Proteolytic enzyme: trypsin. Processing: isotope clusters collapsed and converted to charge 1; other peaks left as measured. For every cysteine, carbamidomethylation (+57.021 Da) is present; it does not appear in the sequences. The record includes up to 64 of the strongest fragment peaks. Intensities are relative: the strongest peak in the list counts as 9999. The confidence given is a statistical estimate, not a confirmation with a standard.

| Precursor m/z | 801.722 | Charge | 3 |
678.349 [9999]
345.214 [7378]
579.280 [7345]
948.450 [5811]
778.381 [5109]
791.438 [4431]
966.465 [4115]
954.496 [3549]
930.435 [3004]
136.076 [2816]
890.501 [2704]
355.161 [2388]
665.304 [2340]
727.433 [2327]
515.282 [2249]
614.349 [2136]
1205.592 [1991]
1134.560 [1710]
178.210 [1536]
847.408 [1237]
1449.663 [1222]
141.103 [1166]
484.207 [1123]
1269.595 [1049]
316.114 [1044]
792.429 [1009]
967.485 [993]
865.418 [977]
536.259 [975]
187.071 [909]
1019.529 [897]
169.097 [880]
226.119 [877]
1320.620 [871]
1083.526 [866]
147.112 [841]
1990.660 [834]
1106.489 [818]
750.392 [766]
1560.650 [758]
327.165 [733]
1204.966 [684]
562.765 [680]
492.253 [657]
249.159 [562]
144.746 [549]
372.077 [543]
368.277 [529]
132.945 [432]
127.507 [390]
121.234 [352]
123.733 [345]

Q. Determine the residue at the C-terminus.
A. Lysine [K].

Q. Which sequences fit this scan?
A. {"GNNLHEISTPAGEEYLVSM(ox)PTK": "99%"}

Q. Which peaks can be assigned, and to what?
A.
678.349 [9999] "y(6)"
345.214 [7378] "y(3)"
579.280 [7345] "y(5)"
948.450 [5811] "b(9)-H2O"
778.381 [5109] "b(7)"
791.438 [4431] "y(7)"
966.465 [4115] "b(9)"
954.496 [3549] "y(8)"
930.435 [3004] "?"
136.076 [2816] "imm(Y)"
890.501 [2704] "y(8)-CH4SO"
355.161 [2388] "internal-PAGE"
665.304 [2340] "b(6)"
727.433 [2327] "y(7)-CH4SO"
515.282 [2249] "y(5)-CH4SO"
614.349 [2136] "y(6)-CH4SO"
1205.592 [1991] "?"
1134.560 [1710] "b(11)"
178.210 [1536] "?"
847.408 [1237] "b(8)-H2O"
1449.663 [1222] "b(14)"
141.103 [1166] "internal-PA-CO"
484.207 [1123] "internal-PAGEE"
1269.595 [1049] "y(11)"
316.114 [1044] "internal-GEE"
792.429 [1009] "?"
967.485 [993] "?"
865.418 [977] "b(8)"
536.259 [975] "b(5)"
187.071 [909] "internal-GE"
1019.529 [897] "?"
169.097 [880] "internal-PA"
226.119 [877] "internal-PAG"
1320.620 [871] "b(13)"
1083.526 [866] "?"
147.112 [841] "y(1)"
1990.660 [834] "?"
1106.489 [818] "?"
750.392 [766] "a(7)"
1560.650 [758] "?"
327.165 [733] "internal-TPAG"
1204.966 [684] "?"
562.765 [680] "?"
492.253 [657] "y(4)"
249.159 [562] "?"
144.746 [549] "?"
372.077 [543] "?"
368.277 [529] "?"
132.945 [432] "?"
127.507 [390] "?"
121.234 [352] "?"
123.733 [345] "?"